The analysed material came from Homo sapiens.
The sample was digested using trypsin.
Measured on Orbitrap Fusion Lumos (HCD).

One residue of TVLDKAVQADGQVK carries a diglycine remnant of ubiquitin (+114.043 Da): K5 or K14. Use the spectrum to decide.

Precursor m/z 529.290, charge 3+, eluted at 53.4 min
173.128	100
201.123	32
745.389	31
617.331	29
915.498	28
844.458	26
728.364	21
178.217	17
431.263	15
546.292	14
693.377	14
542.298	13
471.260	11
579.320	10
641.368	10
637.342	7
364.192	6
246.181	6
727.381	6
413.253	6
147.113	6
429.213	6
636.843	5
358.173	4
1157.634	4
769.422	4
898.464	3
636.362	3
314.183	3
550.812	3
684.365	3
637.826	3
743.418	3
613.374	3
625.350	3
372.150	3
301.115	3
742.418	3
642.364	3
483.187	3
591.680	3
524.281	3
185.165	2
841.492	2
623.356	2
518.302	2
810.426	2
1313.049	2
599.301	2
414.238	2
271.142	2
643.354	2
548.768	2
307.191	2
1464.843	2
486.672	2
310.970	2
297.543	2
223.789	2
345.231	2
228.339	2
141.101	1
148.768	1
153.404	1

y6+ at 617.331, y7+ at 745.389 and y9+ at 915.498 will fit K5 but will not fit K14. The modification resides on K5; written in full, TVLDK(+114.04)AVQADGQVK.

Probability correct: 99%
Peak labels:
  147.113 y1+
  173.128 a2+
  201.123 b2+
  246.181 y2+
  301.115 internal DGQ
  314.183 internal K(+114.04)A
  358.173 internal DK(+114.04)
  364.192 y7-H2O++
  372.150 internal QADG
  413.253 y4-H2O+
  414.238 y4-NH3+
  429.213 internal DK(+114.04)A
  431.263 y4+
  471.260 internal LDK(+114.04)
  542.298 internal LDK(+114.04)A
  546.292 y5+
  579.320 y10++
  617.331 y6+
  636.843 y11++
  637.342 y11++ isotope
  684.365 y12-H2O++
  693.377 y12++
  727.381 y7-H2O+
  728.364 y7-NH3+
  742.418 b6+
  745.389 y7+
  841.492 b7+
  844.458 y8+
  898.464 y9-NH3+
  915.498 y9+
  1157.634 y10+